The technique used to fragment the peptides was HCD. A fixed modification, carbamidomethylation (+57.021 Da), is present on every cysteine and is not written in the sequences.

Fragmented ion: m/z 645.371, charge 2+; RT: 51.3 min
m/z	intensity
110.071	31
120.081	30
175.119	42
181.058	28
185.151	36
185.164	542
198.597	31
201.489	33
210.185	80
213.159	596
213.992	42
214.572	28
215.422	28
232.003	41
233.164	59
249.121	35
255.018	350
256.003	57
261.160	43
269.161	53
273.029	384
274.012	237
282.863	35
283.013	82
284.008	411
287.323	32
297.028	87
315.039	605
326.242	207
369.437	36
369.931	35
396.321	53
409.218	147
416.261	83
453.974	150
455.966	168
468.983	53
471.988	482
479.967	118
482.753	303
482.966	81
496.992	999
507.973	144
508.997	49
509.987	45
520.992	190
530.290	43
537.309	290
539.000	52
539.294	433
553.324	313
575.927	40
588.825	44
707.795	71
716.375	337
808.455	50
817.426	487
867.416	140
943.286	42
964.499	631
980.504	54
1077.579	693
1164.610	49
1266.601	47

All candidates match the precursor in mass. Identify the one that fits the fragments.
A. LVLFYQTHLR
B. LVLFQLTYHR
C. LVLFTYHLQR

Option: C; peptide: LVLFTYHLQR.

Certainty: 99%
Annotated peaks:
175.119  y1 +R
416.261  y3 +LQ
553.324  y4 +H
716.375  y5 +Y
817.426  y6 +T
409.218  y6^2+
964.499  y7 +F
482.753  y7^2+
1077.579  y8 +L
539.294  y8^2+
588.825  y9^2+ +V
213.159  b2 +LV
326.242  b3 +L
530.290  y8-H2O^2+
185.164  a2
233.164  internal LF-CO
249.121  internal FT
261.160  internal LF
110.071  imm(H)
120.081  imm(F)